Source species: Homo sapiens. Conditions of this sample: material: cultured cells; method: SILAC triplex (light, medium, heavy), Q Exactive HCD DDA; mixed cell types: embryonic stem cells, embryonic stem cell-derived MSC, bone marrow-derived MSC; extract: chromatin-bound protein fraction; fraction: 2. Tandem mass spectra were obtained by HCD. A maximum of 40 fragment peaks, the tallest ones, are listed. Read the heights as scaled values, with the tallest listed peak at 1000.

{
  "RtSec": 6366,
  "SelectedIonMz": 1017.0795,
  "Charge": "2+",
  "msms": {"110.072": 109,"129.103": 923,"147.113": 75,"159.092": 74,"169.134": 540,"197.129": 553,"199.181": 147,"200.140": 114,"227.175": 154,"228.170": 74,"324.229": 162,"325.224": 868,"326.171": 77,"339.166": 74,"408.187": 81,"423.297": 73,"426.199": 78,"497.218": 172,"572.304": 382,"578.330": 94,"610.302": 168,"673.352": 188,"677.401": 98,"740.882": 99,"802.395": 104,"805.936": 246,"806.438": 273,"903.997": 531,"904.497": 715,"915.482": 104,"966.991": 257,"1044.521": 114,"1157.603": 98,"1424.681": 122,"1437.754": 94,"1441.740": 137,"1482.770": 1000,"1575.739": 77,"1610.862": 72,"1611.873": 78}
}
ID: LLPVKPVEIEIETPEQAK, probability 0.99
Molecular formula: C93H157N21O29
Monoisotopic mass: 2032.1456 Da
Matched intensity: 70%
Residues whose order the peaks leave open: P6-E8, P14-A17
Assigned peaks: y1-18 (129.10) | y1 (147.11) | a2 (199.18) | y2-18 (200.14) | b2 (227.18) | b3 (324.23) | PVK internal (325.22) | PVE internal (326.17) | b4 (423.30) | PEQA internal (426.20) | y5 (572.30) | y6 (673.35) | y7 (802.40) | y14^2 (805.94) | y14^2 isotope (806.44) | y16^2 (904.00) | y16^2 isotope (904.50) | y8 (915.48) | y9 (1044.52) | y10 (1157.60) | y13 (1482.77) | y14 (1610.86) | y14 isotope (1611.87)